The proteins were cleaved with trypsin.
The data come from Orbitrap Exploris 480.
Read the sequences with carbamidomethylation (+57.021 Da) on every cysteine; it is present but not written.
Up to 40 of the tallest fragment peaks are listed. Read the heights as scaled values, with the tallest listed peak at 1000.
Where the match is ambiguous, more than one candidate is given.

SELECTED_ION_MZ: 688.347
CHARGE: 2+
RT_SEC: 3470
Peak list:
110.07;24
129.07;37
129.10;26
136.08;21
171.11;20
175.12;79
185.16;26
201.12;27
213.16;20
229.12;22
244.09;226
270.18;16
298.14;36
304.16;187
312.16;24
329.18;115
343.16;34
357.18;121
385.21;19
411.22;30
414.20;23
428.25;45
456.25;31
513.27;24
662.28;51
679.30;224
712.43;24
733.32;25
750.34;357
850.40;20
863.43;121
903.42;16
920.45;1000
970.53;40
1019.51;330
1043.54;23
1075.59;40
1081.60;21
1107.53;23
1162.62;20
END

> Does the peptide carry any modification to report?
Modifications to report: none.

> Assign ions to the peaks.
b2 (129.07), immonium Y (136.08), internal GI (171.11), y1 (175.12), internal LV-CO (185.16), internal DL-CO (201.12), internal LV (213.16), internal DL (229.12), b3 (244.09), internal LVG (270.18), y2 (304.16), a4 (329.18), b4 (357.18), internal DLVG (385.21), a5 (428.25), b5 (456.25), b6 (513.27), y5-NH3 (662.28), y5 (679.30), y6-NH3 (733.32), y6 (750.34), y7 (863.43), y8-NH3 (903.42), y8 (920.45), y9 (1019.51)

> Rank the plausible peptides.
GADLVGIAPYDER - high

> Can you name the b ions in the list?
b2, b3, b4, b5 and b6.

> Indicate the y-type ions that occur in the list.
y1, y2, y5, y6, y7, y8 and y9.

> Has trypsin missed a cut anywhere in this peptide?
None.

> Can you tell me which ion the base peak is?
m/z 920.45 is assigned as y8, that is, the last 8 residues (GIAPYDER), charge 1+.